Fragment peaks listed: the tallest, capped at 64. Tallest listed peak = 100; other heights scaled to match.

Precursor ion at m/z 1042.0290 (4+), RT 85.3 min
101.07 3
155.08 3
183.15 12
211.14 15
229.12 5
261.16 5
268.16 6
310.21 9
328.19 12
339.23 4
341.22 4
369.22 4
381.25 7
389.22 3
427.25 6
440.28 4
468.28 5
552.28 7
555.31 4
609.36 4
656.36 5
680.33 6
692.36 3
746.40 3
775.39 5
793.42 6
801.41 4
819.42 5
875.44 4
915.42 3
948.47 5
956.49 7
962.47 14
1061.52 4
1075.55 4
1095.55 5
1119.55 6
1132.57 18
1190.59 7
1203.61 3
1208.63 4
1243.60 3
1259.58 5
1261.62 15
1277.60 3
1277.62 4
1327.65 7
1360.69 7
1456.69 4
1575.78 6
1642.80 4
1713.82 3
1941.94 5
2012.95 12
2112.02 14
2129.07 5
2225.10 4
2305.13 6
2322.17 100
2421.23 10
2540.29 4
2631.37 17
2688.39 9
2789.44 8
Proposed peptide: LDVVQTYNQDTVTGPLVPLVAIDAWEHAYYLQYQNK
Assignment confidence: near certain
Alternatives: none
Modified residues: none
Calculated monoisotopic mass: 4164.0844 Da
Precursor error: +0.6 ppm
Matched intensity: 72%
Cleavages seen: 27 of 35
Precursor neutral mass: 4164.087 Da
Order taken from the database: L1-D2, N8-Q9, D10-T11, P15-L16, I22-D23, A24-W25, Y33-Q34, N35-K36
Fragment ions:
y19 2322.17
y22 2631.37
internal PL 211.14
y17 2112.02
y15-H2O^2 962.47
b3 328.19
y16 2012.95
y20 2421.23
y23 2688.39
internal PLV 310.21
y24 2789.44
y10 1327.65
internal PLVA 381.25
y9 1190.59
y7 956.49
y4 552.28
y19-NH3 2305.13
y5 680.33
y8 1119.55
internal GPL 268.16
b4 427.25
y6 793.42
y15 1941.94
b2 229.12
b7 819.42
b11-H2O 1259.58
y2 261.16
b6 656.36
b5 555.31
y18 2225.10
y11 1456.69
b7-H2O 801.41
internal TGPL 369.22
internal PLVAID 609.36
b9 1061.52
y13 1713.82
imm(Q) 101.07
b11 1277.60
internal GP 155.08

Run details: Protease: trypsin.